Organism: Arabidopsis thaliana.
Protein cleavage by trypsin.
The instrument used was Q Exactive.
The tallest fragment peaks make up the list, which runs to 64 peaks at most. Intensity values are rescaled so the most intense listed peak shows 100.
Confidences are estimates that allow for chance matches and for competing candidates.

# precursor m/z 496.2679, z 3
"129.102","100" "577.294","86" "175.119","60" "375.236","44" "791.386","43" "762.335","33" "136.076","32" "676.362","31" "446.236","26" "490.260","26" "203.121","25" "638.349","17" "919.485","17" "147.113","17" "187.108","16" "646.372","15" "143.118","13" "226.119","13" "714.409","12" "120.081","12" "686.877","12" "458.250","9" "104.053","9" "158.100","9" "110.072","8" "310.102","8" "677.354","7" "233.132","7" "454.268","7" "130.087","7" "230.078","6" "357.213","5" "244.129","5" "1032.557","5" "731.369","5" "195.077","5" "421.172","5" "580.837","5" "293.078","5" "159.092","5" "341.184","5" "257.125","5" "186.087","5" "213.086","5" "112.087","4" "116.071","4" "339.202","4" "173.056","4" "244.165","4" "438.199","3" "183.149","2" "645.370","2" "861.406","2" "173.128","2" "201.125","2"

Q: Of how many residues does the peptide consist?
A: 13 amino acid residues.

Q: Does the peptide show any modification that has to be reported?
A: None.

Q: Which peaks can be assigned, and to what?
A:
mz,ion
175.119,y1
375.236,y3
490.260,y4
577.294,y5
676.362,y6
791.386,y7
919.485,y8
580.837,y10^2+
638.349,y11^2+
686.877,y12^2+
458.250,y12^3+
195.077,b2-NH3
310.102,b3-NH3
438.199,b4-NH3
173.128,SI-CO internal
187.108,VS internal
201.125,SI internal
213.086,PD internal
244.129,DK internal
341.184,PDK internal
357.213,DKL internal
454.268,PDKL internal
112.087,Imm-R-NH3

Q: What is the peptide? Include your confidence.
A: {"NPDKLKDVSDSIR": "99%"}